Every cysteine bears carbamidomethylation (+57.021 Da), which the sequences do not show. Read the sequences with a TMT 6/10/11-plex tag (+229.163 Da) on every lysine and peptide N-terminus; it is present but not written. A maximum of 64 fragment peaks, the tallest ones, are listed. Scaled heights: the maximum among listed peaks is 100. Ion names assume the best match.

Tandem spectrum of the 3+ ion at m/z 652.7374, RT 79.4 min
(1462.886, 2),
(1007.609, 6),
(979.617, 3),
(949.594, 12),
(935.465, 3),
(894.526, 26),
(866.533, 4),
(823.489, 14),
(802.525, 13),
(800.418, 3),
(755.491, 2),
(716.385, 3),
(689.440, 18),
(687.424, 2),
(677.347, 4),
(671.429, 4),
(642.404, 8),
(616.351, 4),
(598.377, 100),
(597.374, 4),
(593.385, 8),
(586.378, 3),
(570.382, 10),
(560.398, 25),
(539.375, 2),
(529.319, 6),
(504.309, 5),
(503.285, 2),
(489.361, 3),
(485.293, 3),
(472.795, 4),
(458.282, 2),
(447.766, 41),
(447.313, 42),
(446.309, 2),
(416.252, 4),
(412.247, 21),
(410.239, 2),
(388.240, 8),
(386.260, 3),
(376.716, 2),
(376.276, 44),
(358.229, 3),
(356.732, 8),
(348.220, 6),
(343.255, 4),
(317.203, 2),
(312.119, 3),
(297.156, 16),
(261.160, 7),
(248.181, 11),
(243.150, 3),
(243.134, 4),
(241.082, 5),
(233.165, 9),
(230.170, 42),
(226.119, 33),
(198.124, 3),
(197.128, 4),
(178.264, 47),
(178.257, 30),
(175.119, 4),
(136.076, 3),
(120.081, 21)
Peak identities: 120.081 (F immonium), 198.124 (internal-PQ-CO), 226.119 (internal-PQ), 230.170 (cleaved tag), 233.165 (internal-IF-CO), 243.134 (internal-LE), 261.160 (internal-IF), 297.156 (internal-PQA), 317.203 (b1), 376.276 (y1), 388.240 (b2), 410.239 (internal-LPQA), 447.313 (y2), 485.293 (b3), 503.285 (internal-IFLE), 560.398 (y3), 570.382 (a4), 598.377 (b4), 671.429 (y4-H2O), 689.440 (y4), 802.525 (y5), 823.489 (b6), 866.533 (a7), 894.526 (b7), 949.594 (y6), 979.617 (a8), 1007.609 (b8)
Proposed sequence: SAPLPQAIFLELAK 99%
Modified residues: only the fixed ones | Monoisotopic mass: 1955.1861 Da | Bond coverage: 12 of 13 | Precursor neutral mass: 1955.190 Da | Order not fixed by the main ion series: P5-Q6

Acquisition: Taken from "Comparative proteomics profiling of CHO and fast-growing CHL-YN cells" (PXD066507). The origin of the sample is Cricetulus griseus. The study compares the proteomes of antibody-producing Chinese hamster lung (CHL-YN) cells, antibody-producing CHO-K1 cells and Chinese hamster lung tissue. The aim is to find which features of the fast-growing CHL-YN host come from the tissue and which are unique to the cell line. Biological triplicates of each group were TMT10plex-labelled, pooled and fractionated into 24 fractions, so each run holds all groups. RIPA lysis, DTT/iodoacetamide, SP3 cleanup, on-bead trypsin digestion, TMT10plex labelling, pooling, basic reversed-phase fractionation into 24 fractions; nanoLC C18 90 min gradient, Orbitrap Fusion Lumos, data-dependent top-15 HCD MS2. Sample conditions: tmt channels: CHO-K1-IgG cells, CHL-YN-IgG cells, lung tissue (triplicates); fraction: 24. The enzyme used for digestion was trypsin. Instrument and fragmentation method: Orbitrap Fusion Lumos, HCD.